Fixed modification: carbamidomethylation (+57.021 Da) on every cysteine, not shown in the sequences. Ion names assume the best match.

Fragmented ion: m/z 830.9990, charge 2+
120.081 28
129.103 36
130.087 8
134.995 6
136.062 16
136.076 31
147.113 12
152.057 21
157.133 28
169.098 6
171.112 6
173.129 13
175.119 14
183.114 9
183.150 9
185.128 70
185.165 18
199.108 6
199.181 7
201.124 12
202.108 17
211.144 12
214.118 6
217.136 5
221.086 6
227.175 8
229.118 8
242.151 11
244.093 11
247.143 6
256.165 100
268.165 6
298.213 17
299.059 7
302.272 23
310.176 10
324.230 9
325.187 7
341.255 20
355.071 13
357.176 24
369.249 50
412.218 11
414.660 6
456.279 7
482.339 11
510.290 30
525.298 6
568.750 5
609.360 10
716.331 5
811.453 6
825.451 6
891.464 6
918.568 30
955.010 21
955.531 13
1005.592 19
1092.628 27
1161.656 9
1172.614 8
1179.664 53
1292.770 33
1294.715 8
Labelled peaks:
y1: 147.113
y2: 310.176
y4: 510.290
y5: 609.360
y8: 918.568
y9: 1005.592
y10: 1092.628
y11: 1179.664
b2: 185.128
b3: 256.165
b4: 369.249
b5: 482.339
y1-H2O: 129.103
y1-NH3: 130.087
y11-H2O: 1161.656
a2: 157.133
a4: 341.255
internal LS-CO: 173.129
internal LS-H2O: 183.114
internal LL-CO: 199.181
internal LS: 201.124
internal LL: 227.175
internal LAL: 298.213
imm. Y: 136.076
Hits:
1) ALALLSSSPVLVSLYK (99%)
PTMs: none; Elemental formula: C78H133N17O22; Monoisotopic mass: 1659.9811 Da; Mass error: +1.4 ppm; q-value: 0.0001; Observed mass: 1659.983 Da

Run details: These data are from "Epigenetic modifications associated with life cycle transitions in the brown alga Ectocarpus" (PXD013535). The sample was prepared from Ectocarpus siliculosus. Experimental condition: strain: Ec32; material: histones from isolated nuclei; extract: acid-extracted histones, SDS-PAGE gel band, protease digest. Digestion: trypsin. Note that the data were acquired on Q Exactive HF-X with HCD fragmentation.